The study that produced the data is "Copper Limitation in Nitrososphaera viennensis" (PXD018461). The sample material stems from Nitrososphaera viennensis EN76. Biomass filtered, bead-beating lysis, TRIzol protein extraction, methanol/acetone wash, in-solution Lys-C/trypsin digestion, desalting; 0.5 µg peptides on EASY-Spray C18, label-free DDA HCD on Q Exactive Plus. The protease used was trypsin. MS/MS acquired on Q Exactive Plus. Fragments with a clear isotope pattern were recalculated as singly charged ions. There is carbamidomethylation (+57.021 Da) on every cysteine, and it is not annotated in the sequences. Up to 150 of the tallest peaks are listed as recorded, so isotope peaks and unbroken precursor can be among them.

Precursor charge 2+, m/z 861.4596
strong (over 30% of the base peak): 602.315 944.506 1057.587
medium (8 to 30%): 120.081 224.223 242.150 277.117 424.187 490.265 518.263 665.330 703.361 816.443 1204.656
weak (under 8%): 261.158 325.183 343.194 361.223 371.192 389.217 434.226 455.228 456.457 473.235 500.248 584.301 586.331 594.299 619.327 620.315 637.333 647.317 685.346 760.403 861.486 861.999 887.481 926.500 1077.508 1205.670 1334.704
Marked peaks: 944.506 y(10) | 602.315 y(6) | 1057.587 y(11) | 242.150 b(3) | 277.117 int FE | 703.361 y(7) | 120.081 Imm-F | 816.443 y(8) | 665.330 b(6) | 424.187 int FEF | 1204.656 y(12) | 518.263 b(5) | 490.265 a(5) | 343.194 int GAIT | 361.223 a(4) | 500.248 b(5)-H2O | 389.217 b(4) | 887.481 y(9) | 434.226 y(4) | 637.333 a(6) | 647.317 b(6)-H2O | 760.403 b(7)-H2O | 926.500 y(10)-H2O | 584.301 y(6)-H2O | 685.346 y(7)-H2O | 261.158 int LF
Best hit: AGLFEFIGAITPAGTEK
Certainty: confident
Modified residues: none
Molecular formula: C80H124N18O24
Calculated monoisotopic mass: 1720.9036 Da
Cleavages seen: 10 of 16
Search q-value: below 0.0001
From protein: polynucleotide 5'-hydroxyl-kinase (NVIE_026370, A0A060HU30)
Neutral mass: 1720.905 Da
Residues the ladder does not order: A1-L3, P12-A13, G14-K17